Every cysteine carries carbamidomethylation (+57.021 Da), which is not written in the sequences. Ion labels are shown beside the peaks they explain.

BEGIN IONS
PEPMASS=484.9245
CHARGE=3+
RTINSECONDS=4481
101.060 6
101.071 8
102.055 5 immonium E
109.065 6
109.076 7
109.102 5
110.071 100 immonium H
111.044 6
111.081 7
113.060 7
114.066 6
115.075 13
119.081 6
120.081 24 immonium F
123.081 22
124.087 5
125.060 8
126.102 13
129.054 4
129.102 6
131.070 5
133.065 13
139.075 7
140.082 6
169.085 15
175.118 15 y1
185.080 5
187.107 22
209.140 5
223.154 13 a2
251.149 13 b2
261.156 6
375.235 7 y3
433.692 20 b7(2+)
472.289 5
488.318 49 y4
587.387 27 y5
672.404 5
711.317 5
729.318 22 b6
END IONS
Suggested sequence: HLDFSEHVLVTR
How sure: very strong
Other possibilities: none found
Mods: none; Formula: C65H101N19O19; Calculated monoisotopic mass: 1451.7521 Da; Precursor mass error: -0.3 ppm; Matched intensity: 56%; Cleavages seen: 6 of 11; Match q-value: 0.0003; Protein match: Cupin 2 conserved barrel domain-containing protein (CHLRE_12g537000v5, A8IVH0); Location: 80-91; Species: Chlamydomonas reinhardtii; Precursor neutral mass: 1451.752 Da; Stretches of unproven order: H1-L2, D3-E6, V10-T11

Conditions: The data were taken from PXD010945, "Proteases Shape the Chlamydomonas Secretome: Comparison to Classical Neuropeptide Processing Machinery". The specimen is from Chlamydomonas reinhardtii. Sample conditions: material: soluble secretome of mating gametes; extract: SDS-PAGE gel slice, tryptic digest. The protein sample was treated with trypsin for digestion. The instrument in this experiment was Orbitrap Fusion.